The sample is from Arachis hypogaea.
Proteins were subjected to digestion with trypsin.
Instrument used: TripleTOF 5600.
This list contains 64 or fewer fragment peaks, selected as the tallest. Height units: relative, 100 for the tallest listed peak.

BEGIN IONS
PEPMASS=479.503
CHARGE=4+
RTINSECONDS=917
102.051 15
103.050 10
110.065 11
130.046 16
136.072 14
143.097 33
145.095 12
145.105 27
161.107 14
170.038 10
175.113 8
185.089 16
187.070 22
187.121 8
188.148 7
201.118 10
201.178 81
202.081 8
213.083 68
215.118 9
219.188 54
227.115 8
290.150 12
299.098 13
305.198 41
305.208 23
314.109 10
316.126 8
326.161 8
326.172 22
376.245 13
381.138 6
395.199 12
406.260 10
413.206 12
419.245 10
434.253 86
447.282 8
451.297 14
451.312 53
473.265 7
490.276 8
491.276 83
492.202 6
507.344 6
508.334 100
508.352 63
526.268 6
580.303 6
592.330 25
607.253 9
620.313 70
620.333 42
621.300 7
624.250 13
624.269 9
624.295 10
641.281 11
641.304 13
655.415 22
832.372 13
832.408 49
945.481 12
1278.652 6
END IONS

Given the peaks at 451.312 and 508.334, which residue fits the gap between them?
A residue mass of 57.021, that of glycine (G), matches the observed gap of 57.022.

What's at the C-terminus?
Lysine, written K.

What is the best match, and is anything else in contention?
* (+304.21)-EGEPDLSNNFGK(+304.21) 0.99

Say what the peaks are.
316.126 int. SNN, 326.172 int. PDL, 406.260 a1, 434.253 b1, 451.312 y1, 473.265 b2-H2O, 491.276 b2, 508.334 y2, 592.330 a3, 620.313 b3, 655.415 y3, 832.408 b5, 945.481 b6, 1278.652 y9-NH3

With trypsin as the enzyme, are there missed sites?
Zero.

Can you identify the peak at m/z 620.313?
The peak at m/z 620.313 comes from b3, that is, the first 3 residues (EGE), charge 1+.

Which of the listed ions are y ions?
y1, y2 and y3.